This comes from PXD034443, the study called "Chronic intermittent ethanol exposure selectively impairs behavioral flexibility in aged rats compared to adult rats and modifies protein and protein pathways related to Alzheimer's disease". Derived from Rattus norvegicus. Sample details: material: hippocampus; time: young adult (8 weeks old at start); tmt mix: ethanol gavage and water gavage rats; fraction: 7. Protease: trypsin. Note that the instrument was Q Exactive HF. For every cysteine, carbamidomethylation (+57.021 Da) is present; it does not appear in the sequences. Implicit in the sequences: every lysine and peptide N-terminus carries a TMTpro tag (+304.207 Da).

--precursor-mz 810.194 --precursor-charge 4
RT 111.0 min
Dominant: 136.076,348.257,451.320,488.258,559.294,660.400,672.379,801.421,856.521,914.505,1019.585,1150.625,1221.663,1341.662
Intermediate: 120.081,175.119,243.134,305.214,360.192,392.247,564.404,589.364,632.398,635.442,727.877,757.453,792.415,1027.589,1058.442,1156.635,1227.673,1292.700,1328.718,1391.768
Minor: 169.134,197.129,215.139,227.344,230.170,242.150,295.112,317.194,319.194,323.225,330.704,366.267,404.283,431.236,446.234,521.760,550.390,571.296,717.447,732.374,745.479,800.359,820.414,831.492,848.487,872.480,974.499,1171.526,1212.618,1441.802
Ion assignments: 175.119 (y(1)); 317.194 (y(3)); 431.236 (y(4)); 488.258 (y(5)); 559.294 (y(6)); 672.379 (y(7)); 801.421 (y(8)); 914.505 (y(9)); 1027.589 (y(10)); 1156.635 (y(11)); 1227.673 (y(12)); 1328.718 (y(13)); 1441.802 (y(14)); 404.283 (b(1)); 589.364 (b(4)); 660.400 (b(5)); 757.453 (b(6)); 856.521 (b(7)); 1019.585 (b(8)); 1150.625 (b(9)); 1221.663 (b(10)); 1292.700 (b(11)); 1391.768 (b(12)); 169.134 (int. PV-CO); 197.129 (int. PV); 215.139 (int. LT); 242.150 (int. AAV); 243.134 (int. LE); 295.112 (int. YM); 360.192 (int. PVY); 136.076 (immonium Y); 305.214 (intact tag)
Leading candidate: VGAGAPVYMAAVLEYLTAEILELAGNAAR
Chance of being right: 99%
Theoretical neutral mass: 3236.7440 Da; Matched intensity: 68%; Backbone bonds with an ion: 23 of 28